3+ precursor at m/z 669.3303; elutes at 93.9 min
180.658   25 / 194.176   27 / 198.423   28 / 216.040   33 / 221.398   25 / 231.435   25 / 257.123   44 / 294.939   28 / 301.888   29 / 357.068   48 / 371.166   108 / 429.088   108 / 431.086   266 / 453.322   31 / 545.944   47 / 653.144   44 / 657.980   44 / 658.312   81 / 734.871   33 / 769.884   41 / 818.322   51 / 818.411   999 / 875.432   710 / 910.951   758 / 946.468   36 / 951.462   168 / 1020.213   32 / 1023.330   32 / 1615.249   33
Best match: NAANPAFNLFWAGWDRR
ID confidence: 90%
PTMs: none
Chemical formula: C93H128N28O23
Precursor mass error: -0.8 ppm
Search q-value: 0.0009
Protein: Protease 1 (P15636)
Position in protein: 326-342
Cleavage: one end was not made by the enzyme
Fragment annotation:
180.658   25 <n/a> / 194.176   27 <n/a> / 198.423   28 <n/a> / 216.040   33 <n/a> / 221.398   25 <n/a> / 231.435   25 <n/a> / 257.123   44 <b3> / 294.939   28 <n/a> / 301.888   29 <n/a> / 357.068   48 <n/a> / 371.166   108 <b4> / 429.088   108 <n/a> / 431.086   266 <n/a> / 453.322   31 <n/a> / 545.944   47 <n/a> / 653.144   44 <n/a> / 657.980   44 <n/a> / 658.312   81 <n/a> / 734.871   33 <n/a> / 769.884   41 <y12(2+)> / 818.322   51 <n/a> / 818.411   999 <y13(2+)> / 875.432   710 <y14(2+)> / 910.951   758 <y15(2+)> / 946.468   36 <y7> / 951.462   168 <n/a> / 1020.213   32 <n/a> / 1023.330   32 <n/a> / 1615.249   33 <n/a>

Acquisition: The biological source of the sample is Mus musculus. Endogenous BAF complex was immunoprecipitated with an anti-Arid1a antibody from mouse embryonic stem cell nuclear extracts and cross-linked on beads with the MS-cleavable cross-linker DSSO to map protein interaction surfaces. Several independent cross-linking experiments were analysed, revealing cross-links among co-purifying Thrap3, Bclaf1 and Erh. Conditions of this sample: strain: mouse embryonic stem cells; material: nuclear extract; treatment: DSSO cross-linking; extract: anti-ARID1A immunoprecipitation, high-pH reversed-phase fractionated. The peptides result from digestion with trypsin. Instrument: Orbitrap Fusion Lumos (fragmentation by CID).